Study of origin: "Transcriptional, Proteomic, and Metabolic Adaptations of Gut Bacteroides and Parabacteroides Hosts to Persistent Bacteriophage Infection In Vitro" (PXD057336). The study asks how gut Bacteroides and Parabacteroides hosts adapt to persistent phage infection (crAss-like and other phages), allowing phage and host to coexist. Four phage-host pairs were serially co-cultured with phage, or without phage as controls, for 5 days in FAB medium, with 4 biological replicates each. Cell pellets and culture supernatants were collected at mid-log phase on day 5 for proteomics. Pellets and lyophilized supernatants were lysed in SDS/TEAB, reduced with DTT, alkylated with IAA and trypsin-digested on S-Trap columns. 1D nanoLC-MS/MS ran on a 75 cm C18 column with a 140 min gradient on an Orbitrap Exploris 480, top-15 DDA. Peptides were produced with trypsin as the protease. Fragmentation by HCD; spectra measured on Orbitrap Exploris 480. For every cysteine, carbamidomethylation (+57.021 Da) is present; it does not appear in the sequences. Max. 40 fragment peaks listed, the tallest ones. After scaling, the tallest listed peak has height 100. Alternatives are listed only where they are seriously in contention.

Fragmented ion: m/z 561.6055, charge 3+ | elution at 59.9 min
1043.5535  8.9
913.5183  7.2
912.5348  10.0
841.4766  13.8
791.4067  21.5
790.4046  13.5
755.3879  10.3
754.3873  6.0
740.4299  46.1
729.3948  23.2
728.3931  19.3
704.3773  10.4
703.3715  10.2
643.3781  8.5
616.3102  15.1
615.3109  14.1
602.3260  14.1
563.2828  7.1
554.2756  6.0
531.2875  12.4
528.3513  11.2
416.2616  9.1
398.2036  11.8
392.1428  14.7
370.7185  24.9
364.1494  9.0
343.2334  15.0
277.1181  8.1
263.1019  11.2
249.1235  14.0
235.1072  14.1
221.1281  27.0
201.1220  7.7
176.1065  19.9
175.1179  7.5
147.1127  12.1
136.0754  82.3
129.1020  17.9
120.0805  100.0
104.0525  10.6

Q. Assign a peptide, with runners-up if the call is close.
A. FTDFEMATPDGKPVK (very high, 99%)

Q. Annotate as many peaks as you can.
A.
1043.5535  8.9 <y10>
913.5183  7.2 <unknown>
912.5348  10.0 <unknown>
841.4766  13.8 <y8>
791.4067  21.5 <unknown>
790.4046  13.5 <unknown>
755.3879  10.3 <unknown>
754.3873  6.0 <unknown>
740.4299  46.1 <y7>
729.3948  23.2 <unknown>
728.3931  19.3 <unknown>
704.3773  10.4 <unknown>
703.3715  10.2 <unknown>
643.3781  8.5 <y6>
616.3102  15.1 <unknown>
615.3109  14.1 <unknown>
602.3260  14.1 <unknown>
563.2828  7.1 <unknown>
554.2756  6.0 <unknown>
531.2875  12.4 <unknown>
528.3513  11.2 <y5>
416.2616  9.1 <unknown>
398.2036  11.8 <internal PDGK>
392.1428  14.7 <internal DFE>
370.7185  24.9 <y7²⁺>
364.1494  9.0 <b3>
343.2334  15.0 <y3>
277.1181  8.1 <internal FE>
263.1019  11.2 <internal DF>
249.1235  14.0 <b2>
235.1072  14.1 <internal DF-CO>
221.1281  27.0 <a2>
201.1220  7.7 <unknown>
176.1065  19.9 <unknown>
175.1179  7.5 <unknown>
147.1127  12.1 <y1>
136.0754  82.3 <unknown>
129.1020  17.9 <y1-H2O>
120.0805  100.0 <imm. F>
104.0525  10.6 <imm. M>
Probable co-eluting peptide: KGGSLGDLYSTADLQR/3 at m/z 560.95, with 175.1179: y1, 416.2616: y3, 531.2875: y4, 602.3260: y5, 615.3109: b7, 703.3715: y6, 728.3931: b8, 790.4046: y7